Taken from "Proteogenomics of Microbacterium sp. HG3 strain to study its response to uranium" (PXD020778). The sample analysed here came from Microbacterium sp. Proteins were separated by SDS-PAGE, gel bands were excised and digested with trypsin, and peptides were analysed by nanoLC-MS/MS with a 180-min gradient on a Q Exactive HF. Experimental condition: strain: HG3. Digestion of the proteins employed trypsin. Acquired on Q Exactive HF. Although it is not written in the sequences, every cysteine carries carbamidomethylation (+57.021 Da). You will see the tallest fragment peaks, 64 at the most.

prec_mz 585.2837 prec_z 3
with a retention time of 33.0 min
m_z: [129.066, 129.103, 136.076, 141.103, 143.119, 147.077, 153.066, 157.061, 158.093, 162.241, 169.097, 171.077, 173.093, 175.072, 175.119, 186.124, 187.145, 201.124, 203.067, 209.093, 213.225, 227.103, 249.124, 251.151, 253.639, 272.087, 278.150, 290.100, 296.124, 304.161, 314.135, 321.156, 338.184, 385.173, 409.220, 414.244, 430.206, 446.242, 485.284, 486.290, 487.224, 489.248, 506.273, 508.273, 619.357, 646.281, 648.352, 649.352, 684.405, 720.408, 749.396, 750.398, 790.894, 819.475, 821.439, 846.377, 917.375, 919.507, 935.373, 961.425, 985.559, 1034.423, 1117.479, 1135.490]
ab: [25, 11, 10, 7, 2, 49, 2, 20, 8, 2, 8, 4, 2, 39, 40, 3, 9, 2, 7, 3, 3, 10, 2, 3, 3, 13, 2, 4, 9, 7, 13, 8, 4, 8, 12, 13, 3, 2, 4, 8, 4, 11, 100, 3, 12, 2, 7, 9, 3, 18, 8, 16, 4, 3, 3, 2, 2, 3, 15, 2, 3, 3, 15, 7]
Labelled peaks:
y1	175.12
y2	338.18
y3	409.22
y4	506.27
y4^2	253.64
y5	619.36
y6	720.41
y7	819.48
b2	175.07
b3	290.10
b9	935.37
b11	1135.49
y1-NH3	158.09
y2-NH3	321.16
y4-NH3	489.25
b2-H2O	157.06
b3-H2O	272.09
b11-H2O	1117.48
a2	147.08
PA-CO internal	141.10
PA internal	169.10
VT internal	201.12
SD internal	203.07
TRGD internal	430.21
immonium Y	136.08
Proposed sequence: SSDSETRGDVTLPAYR
Reliability: confident
Error: +0.8 ppm
Bond coverage: 9 of 15
Neutral mass: 1752.829 Da